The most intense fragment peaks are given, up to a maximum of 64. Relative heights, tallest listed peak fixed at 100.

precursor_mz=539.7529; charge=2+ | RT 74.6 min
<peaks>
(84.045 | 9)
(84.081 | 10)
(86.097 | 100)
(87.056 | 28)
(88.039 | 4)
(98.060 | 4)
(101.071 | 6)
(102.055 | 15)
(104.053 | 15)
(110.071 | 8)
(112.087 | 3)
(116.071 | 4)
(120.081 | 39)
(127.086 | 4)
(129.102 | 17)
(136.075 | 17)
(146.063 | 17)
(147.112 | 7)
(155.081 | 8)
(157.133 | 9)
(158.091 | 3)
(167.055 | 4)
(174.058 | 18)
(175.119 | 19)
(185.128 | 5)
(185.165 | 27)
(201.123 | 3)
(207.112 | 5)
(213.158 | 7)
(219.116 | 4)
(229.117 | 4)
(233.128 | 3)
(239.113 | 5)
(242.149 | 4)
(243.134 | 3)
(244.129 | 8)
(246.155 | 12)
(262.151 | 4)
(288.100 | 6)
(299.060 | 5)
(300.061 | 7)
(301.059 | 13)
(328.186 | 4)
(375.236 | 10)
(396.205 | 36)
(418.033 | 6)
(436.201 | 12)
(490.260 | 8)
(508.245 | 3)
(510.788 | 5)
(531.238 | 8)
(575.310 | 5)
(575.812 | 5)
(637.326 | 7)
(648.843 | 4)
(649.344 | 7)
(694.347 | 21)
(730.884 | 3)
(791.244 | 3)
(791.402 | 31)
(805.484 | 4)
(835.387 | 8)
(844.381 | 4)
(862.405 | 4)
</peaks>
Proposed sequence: [Acetyl]-MNPGFDLSR (0.99)
Elemental formula: C46H71N13O15S
Monoisotopic mass: 1077.4913 Da
Precursor error: -0.1 ppm
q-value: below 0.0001
Protein: Mitogen-activated protein kinase kinase kinase kinase 3 (MAP4K3, Q8IVH8)
Protein positions: 1-9
Order not fixed by the main ion series: none
Peak annotations:
- imm. L/I, 86.097
- imm. N, 87.056
- imm. D, 88.039
- imm. M, 104.053
- imm. R-NH3, 112.087
- imm. F, 120.081
- PG-CO internal, 127.086
- a1, 146.063
- PG internal, 155.081
- y1-NH3, 158.091
- b1, 174.058
- y1, 175.119
- LS internal, 201.123
- DL internal, 229.117
- y2, 262.151
- b2, 288.100
- y3, 375.236
- y7++, 396.205
- y4, 490.260
- precursor-NH3++, 531.238
- y5, 637.326
- y6, 694.347
- y7, 791.402

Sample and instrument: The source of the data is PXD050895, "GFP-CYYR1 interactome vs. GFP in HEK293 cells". Sampled organism(s): Homo sapiens. The sample: strain: HEK293; material: cell lysate; extract: GFP-Trap affinity pull-down. Protein cleavage by trypsin. MS2 spectra: HCD, acquired on Q Exactive HF-X.